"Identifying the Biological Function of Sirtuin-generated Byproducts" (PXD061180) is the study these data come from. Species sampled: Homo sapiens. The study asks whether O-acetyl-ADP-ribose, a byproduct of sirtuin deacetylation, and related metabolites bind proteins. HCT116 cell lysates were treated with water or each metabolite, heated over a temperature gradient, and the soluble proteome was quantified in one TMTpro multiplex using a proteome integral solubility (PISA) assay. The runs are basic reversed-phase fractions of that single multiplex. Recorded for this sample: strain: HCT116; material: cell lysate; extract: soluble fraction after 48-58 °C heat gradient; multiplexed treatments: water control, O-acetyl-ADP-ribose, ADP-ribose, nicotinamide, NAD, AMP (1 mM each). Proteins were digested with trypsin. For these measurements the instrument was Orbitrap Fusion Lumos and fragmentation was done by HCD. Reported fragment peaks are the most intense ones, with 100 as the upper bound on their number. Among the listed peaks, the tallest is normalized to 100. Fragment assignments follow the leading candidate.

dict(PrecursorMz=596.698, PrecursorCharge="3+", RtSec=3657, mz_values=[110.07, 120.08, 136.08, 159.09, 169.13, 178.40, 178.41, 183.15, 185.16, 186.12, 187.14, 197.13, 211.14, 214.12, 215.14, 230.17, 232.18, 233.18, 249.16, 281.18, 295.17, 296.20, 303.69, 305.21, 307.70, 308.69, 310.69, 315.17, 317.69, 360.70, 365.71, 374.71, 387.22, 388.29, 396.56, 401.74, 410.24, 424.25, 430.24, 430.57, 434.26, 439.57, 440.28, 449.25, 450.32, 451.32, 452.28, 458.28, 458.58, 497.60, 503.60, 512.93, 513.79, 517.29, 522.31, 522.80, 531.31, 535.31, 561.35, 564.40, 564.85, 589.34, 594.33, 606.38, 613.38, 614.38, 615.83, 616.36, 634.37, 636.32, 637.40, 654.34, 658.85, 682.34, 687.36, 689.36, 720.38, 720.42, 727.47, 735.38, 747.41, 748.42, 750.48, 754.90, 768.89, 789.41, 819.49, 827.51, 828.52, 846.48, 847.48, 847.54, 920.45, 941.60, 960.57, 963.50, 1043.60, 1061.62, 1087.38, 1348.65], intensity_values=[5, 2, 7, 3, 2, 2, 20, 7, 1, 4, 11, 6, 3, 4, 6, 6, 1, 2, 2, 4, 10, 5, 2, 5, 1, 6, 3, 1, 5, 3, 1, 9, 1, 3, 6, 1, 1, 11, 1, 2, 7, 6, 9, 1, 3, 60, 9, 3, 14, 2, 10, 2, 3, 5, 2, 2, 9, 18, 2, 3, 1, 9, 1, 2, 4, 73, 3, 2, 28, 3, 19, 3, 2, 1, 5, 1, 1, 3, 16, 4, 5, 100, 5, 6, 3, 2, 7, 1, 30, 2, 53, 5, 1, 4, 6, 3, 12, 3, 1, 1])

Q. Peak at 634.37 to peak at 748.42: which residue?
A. Observed 114.05, residue mass 114.04, matched to asparagine (N).

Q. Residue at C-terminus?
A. Lysine (K)

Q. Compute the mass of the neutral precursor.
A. It comes to 1787.072 Da, via (m/z − 1.00728) × 3.

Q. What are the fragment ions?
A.
y1 +K[TMTpro]	451.32
y2 +Y	614.38
y2^2	307.70
y3 +L	727.47
y4 +T	828.52
y5 +I	941.60
y9^3	452.28
b1 +[TMTpro]-E	434.26
b2 +T	535.31
b3 +V	634.37
b4 +N	748.42
b5 +V	847.48
b6 +I	960.57
b7 +T	1061.62
b2-H2O	517.29
b3-H2O	616.36
b7-H2O	1043.60
a3	606.38
a4	720.42
a5	819.49
internal-VN-CO	186.12
internal-IT-CO	187.14
internal-IT-H2O	197.13
internal-VN	214.12
internal-IT	215.14
internal-TVN	315.17
Imm-Y	136.08
intact tag	305.21

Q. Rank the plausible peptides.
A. [TMTpro]-ETVNVITLYK[TMTpro]
Probability: 99%